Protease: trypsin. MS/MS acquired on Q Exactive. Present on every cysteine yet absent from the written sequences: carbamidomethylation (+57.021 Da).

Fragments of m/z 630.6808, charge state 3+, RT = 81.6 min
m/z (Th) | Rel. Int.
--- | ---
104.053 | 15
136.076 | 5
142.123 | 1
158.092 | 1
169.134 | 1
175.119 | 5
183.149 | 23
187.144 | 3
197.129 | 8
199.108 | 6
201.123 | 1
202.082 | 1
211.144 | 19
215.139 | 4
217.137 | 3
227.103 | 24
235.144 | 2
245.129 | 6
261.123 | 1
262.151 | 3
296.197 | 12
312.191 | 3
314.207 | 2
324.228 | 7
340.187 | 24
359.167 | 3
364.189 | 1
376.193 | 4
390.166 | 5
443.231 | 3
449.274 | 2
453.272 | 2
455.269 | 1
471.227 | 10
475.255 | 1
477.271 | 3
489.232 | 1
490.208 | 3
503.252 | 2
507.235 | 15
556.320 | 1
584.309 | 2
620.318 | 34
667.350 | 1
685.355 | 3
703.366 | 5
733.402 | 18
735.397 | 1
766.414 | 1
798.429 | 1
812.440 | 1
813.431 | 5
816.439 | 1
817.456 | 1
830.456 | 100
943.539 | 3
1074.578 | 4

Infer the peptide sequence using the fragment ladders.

Precursor (3+) at m/z 630.6808: neutral mass 1889.021 Da.

y ladder, read from the C-terminal end, beginning with water plus a proton (19.018):
y1 175.119: +156.101 = R
y2 262.151: +87.032 = S
y3 376.193: +114.042 = N
y4 507.235: +131.042 = M
y5 620.318: +113.083 = L/I
y6 733.402: +113.084 = L/I
y7 830.456: +97.054 = P
y8 943.539: +113.083 = L/I
y9 1074.578: +131.039 = M
Step from the last y ion to MH+: 815.45 = a gap, left open

b series, N-terminal end first, starting from the mass of a proton (1.007):
b2 215.139: +214.132 = a gap that may be L/I + T (this step gives no order)
b3 314.207: +99.068 = V
b4 477.271: +163.064 = Y
b6 703.366: +226.095 = a gap that may be E + P (this step gives no order)

From b 703.366, y 1074.578 and the neutral mass: 113.09 = L/I

So far the sequence reads {214.132}VY{226.095}LMLPLLMNSR, with masses in place of the unread parts. L stands for leucine or isoleucine, which have the same mass.

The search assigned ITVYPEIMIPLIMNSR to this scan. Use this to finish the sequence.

- IT: calculated 214.132, observed 214.132
- PE: calculated 226.095, observed 226.095
Calculated mass 1889.015 Da; observed 1889.021 Da.

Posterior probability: 99%
Peak identities: 104.053 = immonium M | 136.076 = immonium Y | 158.092 = y1-17 | 175.119 = y1 | 183.149 = int IP-28 | 187.144 = a2 | 197.129 = b2-18 | 199.108 = int PE-28 | 201.123 = int TV | 202.082 = int NS | 211.144 = int IP | 215.139 = b2 | 217.137 = int IM-28 | 227.103 = int PE | 245.129 = int IM | 261.123 = int YP | 262.151 = y2 | 296.197 = b3-18 | 314.207 = b3 | 324.228 = int IPL | 340.187 = int PEI | 359.167 = y3-17 | 364.189 = int TVY | 376.193 = y3 | 390.166 = int YPE | 449.274 = a4 | 455.269 = int IMIP | 471.227 = int PEIM | 477.271 = b4 | 489.232 = int VYPE | 490.208 = y4-17 | 503.252 = int YPEI | 507.235 = y4 | 584.309 = int PEIMI | 620.318 = y5 | 685.355 = b6-18 | 703.366 = b6 | 733.402 = y6 | 812.440 = y7-18 | 813.431 = y7-17 | 830.456 = y7 | 943.539 = y8 | 1074.578 = y9